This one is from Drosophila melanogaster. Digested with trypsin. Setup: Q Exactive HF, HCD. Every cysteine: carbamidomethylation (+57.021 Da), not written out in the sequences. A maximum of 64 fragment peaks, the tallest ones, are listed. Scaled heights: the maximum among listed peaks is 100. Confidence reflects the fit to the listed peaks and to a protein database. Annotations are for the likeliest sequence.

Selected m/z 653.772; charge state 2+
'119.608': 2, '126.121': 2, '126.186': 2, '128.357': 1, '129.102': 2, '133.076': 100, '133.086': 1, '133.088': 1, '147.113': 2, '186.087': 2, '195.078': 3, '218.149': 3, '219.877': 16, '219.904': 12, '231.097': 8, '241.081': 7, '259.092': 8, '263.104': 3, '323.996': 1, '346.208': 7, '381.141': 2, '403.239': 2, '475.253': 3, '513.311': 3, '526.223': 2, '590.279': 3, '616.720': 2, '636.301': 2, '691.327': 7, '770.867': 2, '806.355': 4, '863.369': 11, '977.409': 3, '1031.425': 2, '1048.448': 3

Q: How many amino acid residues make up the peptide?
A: Residues: 13.

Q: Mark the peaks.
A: 147.11 = y1, 218.15 = y2, 346.21 = y4, 475.25 = y5, 590.28 = y6, 691.33 = y7, 806.36 = y8, 863.37 = y9, 977.41 = y10, 1048.45 = y11, 259.09 = b2, 129.10 = y1-H2O, 1031.43 = y11-NH3, 241.08 = b2-H2O, 231.10 = a2

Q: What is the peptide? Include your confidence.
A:
1) EEANGDTDEGAAK, 0.99

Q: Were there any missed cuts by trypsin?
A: Missed cleavages: none.